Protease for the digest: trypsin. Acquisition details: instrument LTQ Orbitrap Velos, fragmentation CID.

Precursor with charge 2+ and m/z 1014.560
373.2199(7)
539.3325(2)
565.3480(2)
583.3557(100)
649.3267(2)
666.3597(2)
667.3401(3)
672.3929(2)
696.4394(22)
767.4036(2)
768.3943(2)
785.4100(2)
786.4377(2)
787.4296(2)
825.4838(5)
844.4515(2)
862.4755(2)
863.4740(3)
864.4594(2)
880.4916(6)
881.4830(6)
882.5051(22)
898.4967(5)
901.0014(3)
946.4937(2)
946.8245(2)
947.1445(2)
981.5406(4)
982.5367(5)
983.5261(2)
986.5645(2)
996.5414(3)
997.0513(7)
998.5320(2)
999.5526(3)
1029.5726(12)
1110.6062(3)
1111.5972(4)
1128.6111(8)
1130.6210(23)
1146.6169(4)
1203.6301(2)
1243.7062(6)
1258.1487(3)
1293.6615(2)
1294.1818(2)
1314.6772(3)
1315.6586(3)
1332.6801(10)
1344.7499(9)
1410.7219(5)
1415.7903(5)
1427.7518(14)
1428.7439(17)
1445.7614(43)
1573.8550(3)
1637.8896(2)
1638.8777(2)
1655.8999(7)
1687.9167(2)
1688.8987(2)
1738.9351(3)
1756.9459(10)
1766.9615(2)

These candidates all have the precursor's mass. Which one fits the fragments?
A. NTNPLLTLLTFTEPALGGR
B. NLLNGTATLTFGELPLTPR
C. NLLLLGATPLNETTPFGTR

B
Matching the b and y ions to the spectrum gives 0 for A, 24 for B and 4 for C.

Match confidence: 0.99
Explained peaks: 373.2199 -> y3, 583.3557 -> y5, 696.4394 -> y6, 825.4838 -> y7, 882.5051 -> y8, 1029.5726 -> y9, 1130.6210 -> y10, 1243.7062 -> y11, 1344.7499 -> y12, 1415.7903 -> y13, 1573.8550 -> y15, 787.4296 -> y15++, 1687.9167 -> y16, 844.4515 -> y16++, 901.0014 -> y17++, 785.4100 -> b8, 898.4967 -> b9, 999.5526 -> b10, 1146.6169 -> b11, 1203.6301 -> b12, 1332.6801 -> b13, 1445.7614 -> b14, 1655.8999 -> b16, 1756.9459 -> b17, 565.3480 -> y5-H2O, 666.3597 -> b7-H2O, 667.3401 -> b7-NH3, 767.4036 -> b8-H2O, 768.3943 -> b8-NH3, 880.4916 -> b9-H2O, 981.5406 -> b10-H2O, 1128.6111 -> b11-H2O, 1314.6772 -> b13-H2O, 1315.6586 -> b13-NH3, 1427.7518 -> b14-H2O, 1428.7439 -> b14-NH3, 1637.8896 -> b16-H2O, 1638.8777 -> b16-NH3, 1738.9351 -> b17-H2O, 982.5367 -> b10-H2O 13C